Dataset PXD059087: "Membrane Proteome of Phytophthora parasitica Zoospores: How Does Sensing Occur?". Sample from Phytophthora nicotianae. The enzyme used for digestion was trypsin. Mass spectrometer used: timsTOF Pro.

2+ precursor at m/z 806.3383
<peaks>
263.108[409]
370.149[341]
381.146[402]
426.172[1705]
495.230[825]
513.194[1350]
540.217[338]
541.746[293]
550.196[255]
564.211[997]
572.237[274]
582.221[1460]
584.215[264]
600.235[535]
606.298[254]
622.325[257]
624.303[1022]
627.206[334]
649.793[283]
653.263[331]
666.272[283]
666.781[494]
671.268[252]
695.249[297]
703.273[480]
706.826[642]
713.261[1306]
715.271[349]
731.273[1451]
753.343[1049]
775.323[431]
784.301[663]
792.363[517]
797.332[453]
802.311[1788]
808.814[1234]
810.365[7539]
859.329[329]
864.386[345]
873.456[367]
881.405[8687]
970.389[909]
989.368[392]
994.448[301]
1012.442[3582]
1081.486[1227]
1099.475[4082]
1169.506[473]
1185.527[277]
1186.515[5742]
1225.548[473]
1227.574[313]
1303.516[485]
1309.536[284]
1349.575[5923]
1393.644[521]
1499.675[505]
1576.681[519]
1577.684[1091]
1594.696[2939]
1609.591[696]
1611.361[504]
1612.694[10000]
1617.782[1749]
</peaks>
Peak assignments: 624.303: y_5, 753.343: y_6 +E, 810.365: y_7 +G, 881.405: y_8 +A, 1012.442: y_9 +M, 1099.475: y_10 +S, 1186.515: y_11 +S, 1349.575: y_12 +Y, 426.172: b_3 +DFY, 513.194: b_4 +S, 600.235: b_5 +S, 731.273: b_6 +M, 802.311: b_7 +A, 859.329: b_8 +G, 606.298: y_5-H2O, 792.363: y_7-H2O, 864.386: y_8-NH3, 666.781: y_12-NH3²⁺, 582.221: b_5-H2O, 713.261: b_6-H2O, 784.301: b_7-H2O, 572.237: a_5, 797.332: p-H2O²⁺
Best candidate: DFYSSMAGEENAYK, high, 99%
Calculated monoisotopic mass: 1610.6559 Da
Precursor mass error: +3.8 ppm
Matched intensity: 60%
Backbone bonds with an ion: 8 of 13
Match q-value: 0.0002
Observed mass: 1610.662 Da
Residues the ladder does not order: D1-F2, E10-K14